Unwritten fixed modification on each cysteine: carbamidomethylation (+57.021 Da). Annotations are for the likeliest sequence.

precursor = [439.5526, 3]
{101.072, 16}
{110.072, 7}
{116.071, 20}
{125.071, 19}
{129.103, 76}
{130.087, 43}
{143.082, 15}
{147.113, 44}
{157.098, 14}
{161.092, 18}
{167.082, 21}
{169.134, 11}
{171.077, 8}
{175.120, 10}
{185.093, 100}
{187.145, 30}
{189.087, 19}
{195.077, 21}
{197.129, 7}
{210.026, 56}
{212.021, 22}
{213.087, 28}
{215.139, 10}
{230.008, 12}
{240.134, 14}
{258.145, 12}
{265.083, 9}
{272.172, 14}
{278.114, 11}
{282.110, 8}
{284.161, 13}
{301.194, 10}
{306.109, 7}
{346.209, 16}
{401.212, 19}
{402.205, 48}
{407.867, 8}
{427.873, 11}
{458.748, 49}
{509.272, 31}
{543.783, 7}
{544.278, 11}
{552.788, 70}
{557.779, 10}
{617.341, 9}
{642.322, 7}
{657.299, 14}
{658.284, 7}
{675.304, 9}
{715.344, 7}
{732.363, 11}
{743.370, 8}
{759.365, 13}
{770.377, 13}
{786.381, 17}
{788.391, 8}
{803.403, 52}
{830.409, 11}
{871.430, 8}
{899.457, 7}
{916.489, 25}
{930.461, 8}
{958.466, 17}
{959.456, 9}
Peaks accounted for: 101.072 [imm Q]; 129.103 [y1-H2O]; 130.087 [y1-NH3]; 147.113 [y1]; 161.092 [internal-ST-CO]; 171.077 [internal-ST-H2O]; 185.093 [a2]; 187.145 [internal-TL-CO]; 189.087 [internal-ST]; 195.077 [b2-H2O]; 197.129 [internal-TL-H2O]; 213.087 [b2]; 215.139 [internal-TL]; 258.145 [y2-NH3]; 282.110 [b3-H2O]; 346.209 [y3]; 401.212 [y11^3]; 402.205 [y7^2]; 458.748 [y8^2]; 509.272 [y9^2]; 543.783 [y10-H2O^2]; 544.278 [y10-NH3^2]; 552.788 [y10^2]; 617.341 [y5]; 715.344 [y6-NH3]; 732.363 [y6]; 786.381 [y7-NH3]; 803.403 [y7]; 899.457 [y8-NH3]; 916.489 [y8]
Best candidate: DPSTLADRDAQK [99%]
PTMs: none | Chemical formula: C53H89N17O22 | Theoretical neutral mass: 1315.6368 Da | Bond coverage: 9 of 11 | Cleavage: one end was not made by the enzyme | Order not fixed by the main ion series: R8-D9, A10-Q11

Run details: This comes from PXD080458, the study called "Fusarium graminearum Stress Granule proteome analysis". Taxonomy: Fusarium graminearum. Experimental condition: extract: stress granule-enriched fraction. Digestion was done with trypsin. MS used: Q Exactive.